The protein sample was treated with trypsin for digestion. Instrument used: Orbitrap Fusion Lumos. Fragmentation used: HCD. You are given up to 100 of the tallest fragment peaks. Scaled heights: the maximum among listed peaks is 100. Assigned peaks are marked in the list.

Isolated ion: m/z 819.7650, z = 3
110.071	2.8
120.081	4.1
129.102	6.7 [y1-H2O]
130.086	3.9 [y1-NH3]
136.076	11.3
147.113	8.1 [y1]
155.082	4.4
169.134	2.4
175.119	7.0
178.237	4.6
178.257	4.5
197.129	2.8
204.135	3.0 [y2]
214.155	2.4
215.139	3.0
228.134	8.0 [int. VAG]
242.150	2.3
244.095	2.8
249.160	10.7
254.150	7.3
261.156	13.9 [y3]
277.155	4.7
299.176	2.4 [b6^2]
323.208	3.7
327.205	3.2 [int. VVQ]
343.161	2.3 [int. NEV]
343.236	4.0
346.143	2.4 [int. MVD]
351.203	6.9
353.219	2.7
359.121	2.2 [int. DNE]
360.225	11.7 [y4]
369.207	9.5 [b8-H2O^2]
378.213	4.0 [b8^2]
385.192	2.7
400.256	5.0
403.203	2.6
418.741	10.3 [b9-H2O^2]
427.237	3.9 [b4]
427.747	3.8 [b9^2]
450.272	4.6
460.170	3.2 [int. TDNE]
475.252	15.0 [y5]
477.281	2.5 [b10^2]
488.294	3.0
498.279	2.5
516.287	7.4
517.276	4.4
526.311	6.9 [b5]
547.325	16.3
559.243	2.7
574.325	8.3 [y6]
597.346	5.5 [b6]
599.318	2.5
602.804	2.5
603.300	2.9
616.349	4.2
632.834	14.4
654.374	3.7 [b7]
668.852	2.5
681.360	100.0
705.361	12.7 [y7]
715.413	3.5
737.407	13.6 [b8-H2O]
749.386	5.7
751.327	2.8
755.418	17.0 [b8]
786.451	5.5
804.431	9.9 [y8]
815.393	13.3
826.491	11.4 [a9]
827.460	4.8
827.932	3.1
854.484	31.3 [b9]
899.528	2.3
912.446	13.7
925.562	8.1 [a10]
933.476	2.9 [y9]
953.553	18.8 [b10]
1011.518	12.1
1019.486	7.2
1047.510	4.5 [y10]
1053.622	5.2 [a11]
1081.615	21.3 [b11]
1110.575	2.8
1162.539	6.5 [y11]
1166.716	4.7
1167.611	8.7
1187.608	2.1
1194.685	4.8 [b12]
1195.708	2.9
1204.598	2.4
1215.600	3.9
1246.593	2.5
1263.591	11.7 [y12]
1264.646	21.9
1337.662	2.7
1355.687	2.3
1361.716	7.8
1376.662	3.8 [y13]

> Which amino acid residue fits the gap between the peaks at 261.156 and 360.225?
Observed difference: 99.069. Matching residue: valine (V). Residue mass: 99.068.

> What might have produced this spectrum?
RGNVVAGTVVQITDNEVMVDVGGK
Confidence: confident, 99%
Likely interfering peptide: YLPPGVVYSDFGPVK/2 at m/z 819.43, with b2 277.155, y3 343.236, y4 400.256, y5 547.325, y7 749.386, y8 912.446, y9 1011.518, y11 1167.611, y13 1361.716